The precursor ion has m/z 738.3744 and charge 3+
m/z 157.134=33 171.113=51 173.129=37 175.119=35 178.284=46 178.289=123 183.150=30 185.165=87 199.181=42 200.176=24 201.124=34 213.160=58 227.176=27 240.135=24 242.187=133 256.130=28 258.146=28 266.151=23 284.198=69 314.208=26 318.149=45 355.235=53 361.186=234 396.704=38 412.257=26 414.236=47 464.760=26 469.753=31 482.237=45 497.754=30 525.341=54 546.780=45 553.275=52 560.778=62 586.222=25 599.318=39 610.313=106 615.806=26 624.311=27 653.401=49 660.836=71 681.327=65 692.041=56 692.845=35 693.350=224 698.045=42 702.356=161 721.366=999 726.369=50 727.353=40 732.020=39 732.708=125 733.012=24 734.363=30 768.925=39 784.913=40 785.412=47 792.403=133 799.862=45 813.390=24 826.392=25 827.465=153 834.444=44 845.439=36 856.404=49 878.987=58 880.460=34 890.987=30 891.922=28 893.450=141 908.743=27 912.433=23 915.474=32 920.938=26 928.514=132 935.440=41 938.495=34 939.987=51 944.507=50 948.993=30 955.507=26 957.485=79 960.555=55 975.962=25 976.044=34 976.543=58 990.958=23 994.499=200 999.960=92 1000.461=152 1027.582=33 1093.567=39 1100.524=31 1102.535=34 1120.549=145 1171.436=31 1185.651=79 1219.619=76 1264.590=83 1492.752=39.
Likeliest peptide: LLQGLQSC[Carbamidomethyl]GYVTTAPAAGSYR
Confidence: high
Modified residues: carbamidomethylation on C8; Chemical formula: C96H153N27O31S; Theoretical neutral mass: 2212.0947 Da; Cleavages seen: 15 of 20; From protein: DNA-binding transcriptional repressor YiaJ (yiaJ, P37671); Location: 62-82; Taxon: Escherichia coli; Residues the ladder does not order: S7-G9, G18-Y20
Fragment matches: y1 175.119; y4 482.237; y5 553.275; y6 624.311; y7 721.366; y7 2+ 361.186; y8 792.403; y8 2+ 396.704; y9 893.450; y10 994.499; y10 2+ 497.754; y11 1093.567; b2 227.176; b3 355.235; b4 412.257; b5 525.341; b6 653.401; b9 957.485; b10 1120.549; b11 1219.619; b14 1492.752; y18-H2O 2+ 920.938; b10-H2O 1102.535; a2 199.181; GL internal 171.113; VT-CO internal 173.129; VT internal 201.124; APA internal 240.135

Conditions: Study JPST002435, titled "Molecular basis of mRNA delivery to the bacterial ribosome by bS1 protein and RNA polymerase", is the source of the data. Organism(s): Escherichia coli. The sample: fraction: peptide SEC fraction 8. Proteins were digested with trypsin. Acquisition details: instrument Orbitrap Fusion Lumos, fragmentation HCD.